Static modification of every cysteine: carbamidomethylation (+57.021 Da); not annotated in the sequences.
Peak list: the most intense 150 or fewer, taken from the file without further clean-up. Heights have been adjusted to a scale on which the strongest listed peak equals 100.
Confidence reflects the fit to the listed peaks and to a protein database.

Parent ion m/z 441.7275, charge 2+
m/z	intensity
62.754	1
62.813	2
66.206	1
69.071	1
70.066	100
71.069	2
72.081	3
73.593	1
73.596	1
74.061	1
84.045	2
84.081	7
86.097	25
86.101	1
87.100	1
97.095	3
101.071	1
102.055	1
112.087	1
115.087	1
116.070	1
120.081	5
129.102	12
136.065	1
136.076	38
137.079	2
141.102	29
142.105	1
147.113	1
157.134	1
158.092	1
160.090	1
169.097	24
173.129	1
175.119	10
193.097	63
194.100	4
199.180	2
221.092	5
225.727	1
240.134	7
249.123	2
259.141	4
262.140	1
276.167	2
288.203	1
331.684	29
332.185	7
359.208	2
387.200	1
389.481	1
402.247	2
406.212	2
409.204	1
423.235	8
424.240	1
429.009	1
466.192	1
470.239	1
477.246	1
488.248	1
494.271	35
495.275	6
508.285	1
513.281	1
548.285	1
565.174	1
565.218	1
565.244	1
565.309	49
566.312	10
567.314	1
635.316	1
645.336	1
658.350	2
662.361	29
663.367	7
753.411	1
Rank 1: GYPAAFTR (almost certain)
Modified residues: none
Mass error: +1.0 ppm
Share of listed intensity explained: 85%
Backbone bonds with an ion: 6 of 7
Matched peaks: 70.066 [imm P], 71.069 [imm P M+1], 74.061 [imm T], 112.087 [imm R-NH3], 120.081 [imm F], 136.076 [imm Y], 137.079 [imm Y M+1], 141.102 [PA-CO internal], 142.105 [PA-CO internal M+1], 158.092 [y1-NH3], 169.097 [PA internal], 175.119 [y1], 193.097 [a2], 194.100 [a2 M+1], 221.092 [b2], 240.134 [PAA internal], 249.123 [FT internal], 259.141 [y2-NH3], 276.167 [y2], 331.684 [y6^2+], 332.185 [y6^2+ M+1], 387.200 [PAAF internal], 406.212 [y3-NH3], 423.235 [y3], 424.240 [y3 M+1], 477.246 [y4-NH3], 488.248 [PAAFT internal], 494.271 [y4], 495.275 [y4 M+1], 548.285 [y5-NH3], 565.309 [y5], 566.312 [y5 M+1], 567.314 [y5 M+2], 645.336 [y6-NH3], 662.361 [y6], 663.367 [y6 M+1]

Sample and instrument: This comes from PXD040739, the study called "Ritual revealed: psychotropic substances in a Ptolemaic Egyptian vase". The protease used was trypsin. MS/MS on Q Exactive Plus, fragmentation by HCD.